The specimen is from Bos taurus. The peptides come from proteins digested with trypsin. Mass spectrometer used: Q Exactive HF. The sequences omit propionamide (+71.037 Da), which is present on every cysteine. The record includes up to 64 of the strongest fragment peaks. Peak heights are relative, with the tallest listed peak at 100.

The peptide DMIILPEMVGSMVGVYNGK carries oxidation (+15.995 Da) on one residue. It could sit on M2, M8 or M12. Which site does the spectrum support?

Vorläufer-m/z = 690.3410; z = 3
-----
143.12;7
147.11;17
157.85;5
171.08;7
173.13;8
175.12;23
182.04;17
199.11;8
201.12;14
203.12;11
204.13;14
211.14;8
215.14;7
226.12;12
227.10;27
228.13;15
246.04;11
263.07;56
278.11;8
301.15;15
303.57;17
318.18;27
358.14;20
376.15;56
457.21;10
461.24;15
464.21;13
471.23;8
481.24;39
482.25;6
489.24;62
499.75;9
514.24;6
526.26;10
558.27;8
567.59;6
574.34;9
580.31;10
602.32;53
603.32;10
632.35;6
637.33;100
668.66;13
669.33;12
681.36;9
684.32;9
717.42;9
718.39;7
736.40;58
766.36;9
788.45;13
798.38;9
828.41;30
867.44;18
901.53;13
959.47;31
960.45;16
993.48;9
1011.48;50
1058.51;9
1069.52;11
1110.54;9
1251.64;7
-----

The site is M2, and the peptide is written DM[Oxidation]IILPEMVGSMVGVYNGK. For b2+ at 263.07, b3+ at 376.15 and b4+ at 489.24, M2 gives a match and placement on M8 gives none. Judged by b2+ at 263.07, b3+ at 376.15 and b4+ at 489.24, the fit is to M2 and not to M12.

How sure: very high
Annotated peaks:
mz,ion
637.33,y6+
489.24,b4+
736.40,y7+
376.15,b3+
263.07,b2+
602.32,b5+
1011.48,y10+
481.24,y4+
959.47,b8+
828.41,b7+
227.10,PE internal
318.18,y3+
358.14,b3-H2O+
867.44,y8+
147.11,y1+
461.24,a4+
301.15,y3-NH3+
204.13,y2+
464.21,y4-NH3+
580.31,y5+
457.21,PEMV internal
681.36,b6-H2O+
993.48,y10-H2O+
471.23,b4-H2O+
278.11,YN internal
199.11,PE-CO internal
211.14,LP internal